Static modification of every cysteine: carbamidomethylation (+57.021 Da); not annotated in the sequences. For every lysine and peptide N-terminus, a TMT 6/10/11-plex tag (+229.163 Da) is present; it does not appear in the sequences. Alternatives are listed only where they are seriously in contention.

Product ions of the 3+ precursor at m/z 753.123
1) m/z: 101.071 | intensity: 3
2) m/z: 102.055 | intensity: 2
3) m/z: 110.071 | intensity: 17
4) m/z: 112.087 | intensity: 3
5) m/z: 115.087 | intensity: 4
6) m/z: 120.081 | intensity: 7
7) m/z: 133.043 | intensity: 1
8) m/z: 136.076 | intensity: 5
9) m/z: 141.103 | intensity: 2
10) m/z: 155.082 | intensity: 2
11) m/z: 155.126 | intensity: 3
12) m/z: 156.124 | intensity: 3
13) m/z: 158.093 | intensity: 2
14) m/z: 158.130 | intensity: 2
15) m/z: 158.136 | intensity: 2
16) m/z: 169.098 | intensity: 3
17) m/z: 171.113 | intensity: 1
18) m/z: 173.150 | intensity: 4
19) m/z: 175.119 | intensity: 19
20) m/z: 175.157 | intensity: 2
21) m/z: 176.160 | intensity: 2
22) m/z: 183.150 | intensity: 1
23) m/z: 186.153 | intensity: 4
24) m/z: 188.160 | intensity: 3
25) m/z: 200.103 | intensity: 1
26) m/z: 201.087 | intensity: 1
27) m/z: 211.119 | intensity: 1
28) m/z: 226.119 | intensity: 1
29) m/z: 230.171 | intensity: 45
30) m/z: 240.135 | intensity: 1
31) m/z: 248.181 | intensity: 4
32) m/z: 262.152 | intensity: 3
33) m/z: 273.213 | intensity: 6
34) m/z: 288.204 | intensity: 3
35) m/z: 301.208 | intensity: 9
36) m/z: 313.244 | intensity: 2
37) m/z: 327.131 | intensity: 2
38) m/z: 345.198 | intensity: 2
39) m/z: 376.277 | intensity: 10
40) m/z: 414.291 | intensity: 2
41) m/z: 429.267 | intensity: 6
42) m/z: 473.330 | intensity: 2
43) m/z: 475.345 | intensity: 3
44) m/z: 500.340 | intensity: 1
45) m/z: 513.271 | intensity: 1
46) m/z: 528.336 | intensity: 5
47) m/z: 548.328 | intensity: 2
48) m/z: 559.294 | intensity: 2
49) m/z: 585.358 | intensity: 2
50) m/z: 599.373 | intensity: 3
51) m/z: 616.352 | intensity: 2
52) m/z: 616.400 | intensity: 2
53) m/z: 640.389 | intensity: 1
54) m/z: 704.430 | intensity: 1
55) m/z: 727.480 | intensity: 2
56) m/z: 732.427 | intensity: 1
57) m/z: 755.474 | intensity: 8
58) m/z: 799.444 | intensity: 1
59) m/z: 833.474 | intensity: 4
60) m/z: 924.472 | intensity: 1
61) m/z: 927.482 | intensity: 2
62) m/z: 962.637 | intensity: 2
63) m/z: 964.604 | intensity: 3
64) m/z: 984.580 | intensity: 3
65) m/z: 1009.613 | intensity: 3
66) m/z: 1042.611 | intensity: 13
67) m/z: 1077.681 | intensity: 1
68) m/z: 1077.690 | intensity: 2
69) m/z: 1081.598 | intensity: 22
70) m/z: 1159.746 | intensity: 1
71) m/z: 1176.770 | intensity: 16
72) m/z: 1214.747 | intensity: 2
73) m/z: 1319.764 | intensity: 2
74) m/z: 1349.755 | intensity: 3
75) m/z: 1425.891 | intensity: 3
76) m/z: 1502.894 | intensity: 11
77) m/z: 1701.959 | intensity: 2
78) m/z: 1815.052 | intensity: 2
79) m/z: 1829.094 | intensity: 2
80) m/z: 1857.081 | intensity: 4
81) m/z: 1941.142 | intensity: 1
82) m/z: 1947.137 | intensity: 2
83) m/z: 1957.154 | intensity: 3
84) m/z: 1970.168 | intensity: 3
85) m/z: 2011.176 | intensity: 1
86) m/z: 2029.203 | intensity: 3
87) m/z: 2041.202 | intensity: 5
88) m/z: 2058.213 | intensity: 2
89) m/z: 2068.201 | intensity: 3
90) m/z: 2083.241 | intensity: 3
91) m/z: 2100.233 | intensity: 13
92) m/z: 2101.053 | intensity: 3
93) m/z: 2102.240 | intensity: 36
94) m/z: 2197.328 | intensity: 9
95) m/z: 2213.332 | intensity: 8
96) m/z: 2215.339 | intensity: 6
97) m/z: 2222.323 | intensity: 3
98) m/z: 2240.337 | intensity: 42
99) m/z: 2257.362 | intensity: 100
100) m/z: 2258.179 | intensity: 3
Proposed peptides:
1. AQVARPGGDTIFGKIIR [near certain]
Modifications: only the fixed ones; Bonds covered: 10 of 16; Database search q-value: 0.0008; From protein: Adenosine 5'-monophosphoramidase HINT1 (HINT1, P49773); Residues: 8-24; Precursor neutral mass: 2256.347 Da; Order not fixed by the main ion series: P6-D9, T10-I11, F12-K14
Fragment annotation: 101.071 = immonium Q | 112.087 = immonium R-NH3 | 120.081 = immonium F | 158.093 = y1-NH3 | 175.119 = y1 | 230.171 = whole tag | 273.213 = a1 | 288.204 = y2 | 301.208 = b1 | 327.131 = internal PGGD | 429.267 = b2 | 500.340 = a3 | 528.336 = b3 | 599.373 = b4 | 727.480 = a5 | 755.474 = b5 | 962.637 = y6 | 1081.598 = b9 | 1159.746 = y8-NH3 | 1176.770 = y8 | 1502.894 = y12 | 1829.094 = y15 | 1857.081 = b14 | 1957.154 = y16 | 1970.168 = b15 | 2083.241 = b16 | 2257.362 = prec

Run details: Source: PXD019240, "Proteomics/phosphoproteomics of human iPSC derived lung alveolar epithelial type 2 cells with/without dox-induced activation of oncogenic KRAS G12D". The sample is from Homo sapiens. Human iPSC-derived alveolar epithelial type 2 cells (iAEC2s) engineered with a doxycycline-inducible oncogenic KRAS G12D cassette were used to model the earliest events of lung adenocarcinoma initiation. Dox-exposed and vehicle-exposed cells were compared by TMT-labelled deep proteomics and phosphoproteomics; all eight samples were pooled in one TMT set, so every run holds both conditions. Conditions of this sample: strain: iPSC line with NKX2-1 GFP and SFTPC tdTomato reporters; material: iPSC-derived alveolar epithelial type 2 cells; genotype: doxycycline-inducible KRAS G12D in AAVS1; extract: whole proteome; tmt mix: doxycycline vs vehicle. enzyme=trypsin. MS instrument: Q Exactive HF-X. Fragment peaks have been charge-reduced to 1+ wherever their charge could be determined.